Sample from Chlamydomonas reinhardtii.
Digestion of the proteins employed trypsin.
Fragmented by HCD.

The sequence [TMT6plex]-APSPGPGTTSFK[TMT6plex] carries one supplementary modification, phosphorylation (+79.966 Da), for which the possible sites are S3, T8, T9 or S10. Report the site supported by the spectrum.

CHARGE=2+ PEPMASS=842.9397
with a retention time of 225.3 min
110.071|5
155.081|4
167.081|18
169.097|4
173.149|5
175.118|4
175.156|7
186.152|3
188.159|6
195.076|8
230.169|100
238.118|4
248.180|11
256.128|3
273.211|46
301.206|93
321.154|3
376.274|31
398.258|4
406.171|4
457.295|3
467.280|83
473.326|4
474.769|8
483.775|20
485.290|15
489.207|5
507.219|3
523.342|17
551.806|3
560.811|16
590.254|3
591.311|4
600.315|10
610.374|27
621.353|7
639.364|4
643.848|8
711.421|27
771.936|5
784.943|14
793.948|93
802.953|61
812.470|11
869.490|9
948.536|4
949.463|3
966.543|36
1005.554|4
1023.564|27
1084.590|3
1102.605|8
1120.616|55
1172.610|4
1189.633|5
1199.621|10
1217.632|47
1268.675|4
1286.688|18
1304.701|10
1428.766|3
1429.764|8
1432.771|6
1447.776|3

Ion evidence (y7 at 966.543, y8 at 1023.564 and y9 at 1120.616) fits S3, not T8. Ion(s) y7 at 966.543, y8 at 1023.564 and y9 at 1120.616: match for S3, no match for T9. The fragment evidence, y7 at 966.543, y8 at 1023.564 and y9 at 1120.616, agrees with S3 but not with S10. It sits on S3: [TMT6plex]-APS[Phospho]PGPGTTSFK[TMT6plex].

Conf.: 99%
Explained peaks:
155.081  int. PG
230.169  tag ion
238.118  int. PGT-H2O
256.128  int. PGT
273.211  a1
301.206  b1
376.274  y1
398.258  b2
467.280  b3-H3PO4
474.769  y7-H2O^2+
483.775  y7^2+
523.342  y2
551.806  y9-H2O^2+
560.811  y9^2+
610.374  y3
621.353  b5-H3PO4
643.848  y11-H3PO4^2+
711.421  y4
793.948  parent-H3PO4^2+
812.470  y5
869.490  y6
948.536  y7-H2O
966.543  y7
1005.554  y8-H2O
1023.564  y8
1102.605  y9-H2O
1120.616  y9
1189.633  y10-H3PO4
1286.688  y11-H3PO4